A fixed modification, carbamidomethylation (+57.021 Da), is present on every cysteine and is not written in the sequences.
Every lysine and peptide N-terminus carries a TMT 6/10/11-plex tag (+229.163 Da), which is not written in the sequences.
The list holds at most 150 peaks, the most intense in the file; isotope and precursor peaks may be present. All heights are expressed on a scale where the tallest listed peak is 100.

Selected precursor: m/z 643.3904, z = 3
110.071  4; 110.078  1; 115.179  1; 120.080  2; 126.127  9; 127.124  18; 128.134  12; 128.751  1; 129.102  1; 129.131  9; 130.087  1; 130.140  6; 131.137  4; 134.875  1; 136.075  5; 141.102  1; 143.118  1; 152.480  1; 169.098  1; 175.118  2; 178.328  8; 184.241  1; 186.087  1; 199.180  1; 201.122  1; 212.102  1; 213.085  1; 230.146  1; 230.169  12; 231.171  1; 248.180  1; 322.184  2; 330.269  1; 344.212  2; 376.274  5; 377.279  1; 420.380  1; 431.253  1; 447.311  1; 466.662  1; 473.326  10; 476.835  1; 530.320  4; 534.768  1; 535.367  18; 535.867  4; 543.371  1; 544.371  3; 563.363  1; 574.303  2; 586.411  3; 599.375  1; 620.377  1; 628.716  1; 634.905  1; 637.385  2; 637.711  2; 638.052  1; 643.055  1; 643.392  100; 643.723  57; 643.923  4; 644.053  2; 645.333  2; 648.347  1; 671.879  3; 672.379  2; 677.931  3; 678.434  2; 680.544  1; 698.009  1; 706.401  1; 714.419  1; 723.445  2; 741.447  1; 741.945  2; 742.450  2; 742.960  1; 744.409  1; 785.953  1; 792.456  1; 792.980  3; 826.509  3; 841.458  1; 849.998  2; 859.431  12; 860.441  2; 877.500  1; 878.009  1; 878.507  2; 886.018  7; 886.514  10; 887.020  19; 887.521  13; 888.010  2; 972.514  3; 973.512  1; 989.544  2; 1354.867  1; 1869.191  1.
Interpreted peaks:
376.274	y1
473.326	y2
586.411	y3
535.367	y7++
1354.867	y10
677.931	y10++
792.980	y12++
344.212	b1
574.303	b3
645.333	b4
744.409	b5
859.431	b6
972.514	b7
671.879	b10++
637.385	precursor-H2O+++
637.711	precursor-NH3+++
643.392	precursor+++
230.169	tag ion
126.127	tag reporter
127.124	tag reporter
128.134	tag reporter
129.131	tag reporter
130.140	tag reporter
131.137	tag reporter
231.171	tag ion M+1
377.279	y1 M+1
535.867	y7++ M+1
643.723	precursor+++ M+1
644.053	precursor+++ M+2
672.379	b10++ M+1
678.434	y10++ M+1
860.441	b6 M+1
973.512	b7 M+1
ID: NTEAVDLITRLPK (confidence 0.99)
Modifications: only the fixed ones | Monoisotopic mass: 1927.1508 Da | Precursor error: -0.7 ppm | Cleavages seen: 9 of 12 | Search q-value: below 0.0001 | From protein: Large ribosomal subunit protein bL27m (MRPL27, Q9P0M9) | Position in protein: 110-122 | Organism: Homo sapiens | Order not fixed by the main ion series: T2-E3, I8-R10

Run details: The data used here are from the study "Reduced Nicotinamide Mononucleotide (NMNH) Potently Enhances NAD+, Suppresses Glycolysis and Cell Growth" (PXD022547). The sample analysed here came from Homo sapiens. Sample details: material: cultured cells. enzyme=trypsin. Spectra from Orbitrap Fusion Lumos, fragmentation method HCD.